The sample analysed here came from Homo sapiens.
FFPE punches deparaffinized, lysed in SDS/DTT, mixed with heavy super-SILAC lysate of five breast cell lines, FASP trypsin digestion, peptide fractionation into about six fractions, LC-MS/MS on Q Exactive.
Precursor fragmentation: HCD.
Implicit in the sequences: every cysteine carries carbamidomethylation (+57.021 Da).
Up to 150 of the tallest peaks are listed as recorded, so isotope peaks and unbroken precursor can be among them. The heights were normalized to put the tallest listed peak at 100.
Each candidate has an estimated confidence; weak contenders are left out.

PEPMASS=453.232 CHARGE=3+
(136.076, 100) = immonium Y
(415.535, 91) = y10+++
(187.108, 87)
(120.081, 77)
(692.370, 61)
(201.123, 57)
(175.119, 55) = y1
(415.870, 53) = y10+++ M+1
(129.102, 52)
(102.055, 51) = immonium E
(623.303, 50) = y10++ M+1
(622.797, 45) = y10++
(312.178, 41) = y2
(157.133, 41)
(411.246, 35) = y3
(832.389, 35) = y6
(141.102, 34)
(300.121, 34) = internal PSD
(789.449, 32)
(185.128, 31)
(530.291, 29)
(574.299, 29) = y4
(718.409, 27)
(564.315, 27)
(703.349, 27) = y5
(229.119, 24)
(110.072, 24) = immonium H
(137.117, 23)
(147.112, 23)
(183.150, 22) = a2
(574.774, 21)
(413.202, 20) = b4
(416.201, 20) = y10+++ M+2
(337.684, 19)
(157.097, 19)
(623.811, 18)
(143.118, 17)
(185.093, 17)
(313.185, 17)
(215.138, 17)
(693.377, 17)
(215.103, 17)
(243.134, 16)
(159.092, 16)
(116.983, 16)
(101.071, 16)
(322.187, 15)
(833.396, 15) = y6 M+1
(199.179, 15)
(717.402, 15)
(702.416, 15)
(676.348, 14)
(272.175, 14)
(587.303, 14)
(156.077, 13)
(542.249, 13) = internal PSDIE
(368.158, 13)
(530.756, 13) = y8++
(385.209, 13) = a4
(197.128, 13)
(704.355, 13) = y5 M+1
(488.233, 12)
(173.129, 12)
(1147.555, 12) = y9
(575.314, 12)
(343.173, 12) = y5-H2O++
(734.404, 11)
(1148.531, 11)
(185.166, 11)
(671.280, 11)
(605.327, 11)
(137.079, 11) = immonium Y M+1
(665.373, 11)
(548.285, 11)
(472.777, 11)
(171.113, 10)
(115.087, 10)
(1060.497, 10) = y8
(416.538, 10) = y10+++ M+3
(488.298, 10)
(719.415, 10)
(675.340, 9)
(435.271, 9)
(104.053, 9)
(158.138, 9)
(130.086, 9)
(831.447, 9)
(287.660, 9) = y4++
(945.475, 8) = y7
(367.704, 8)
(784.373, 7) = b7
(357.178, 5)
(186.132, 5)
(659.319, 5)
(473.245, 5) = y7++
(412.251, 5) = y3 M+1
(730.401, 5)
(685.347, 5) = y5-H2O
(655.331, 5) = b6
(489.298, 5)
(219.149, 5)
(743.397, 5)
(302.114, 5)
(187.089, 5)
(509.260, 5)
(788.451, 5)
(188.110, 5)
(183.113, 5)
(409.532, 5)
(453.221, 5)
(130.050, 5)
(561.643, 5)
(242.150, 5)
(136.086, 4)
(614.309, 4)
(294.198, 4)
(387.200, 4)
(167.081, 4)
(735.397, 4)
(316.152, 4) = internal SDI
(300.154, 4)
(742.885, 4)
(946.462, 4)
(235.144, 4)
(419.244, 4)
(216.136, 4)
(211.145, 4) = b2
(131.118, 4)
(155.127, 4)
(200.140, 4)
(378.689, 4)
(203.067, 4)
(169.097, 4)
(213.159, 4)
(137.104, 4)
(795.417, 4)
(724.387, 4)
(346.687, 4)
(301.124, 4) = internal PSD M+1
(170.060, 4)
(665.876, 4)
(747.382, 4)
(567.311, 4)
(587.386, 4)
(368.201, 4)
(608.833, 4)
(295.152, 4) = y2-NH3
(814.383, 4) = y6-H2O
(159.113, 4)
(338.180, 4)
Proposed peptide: LPSDIEEYVHR [99%]
Mods: none
Chemical formula: C60H92N16O20
Share of listed intensity explained: 39%
Bond coverage: 10 of 10
Observed mass: 1356.674 Da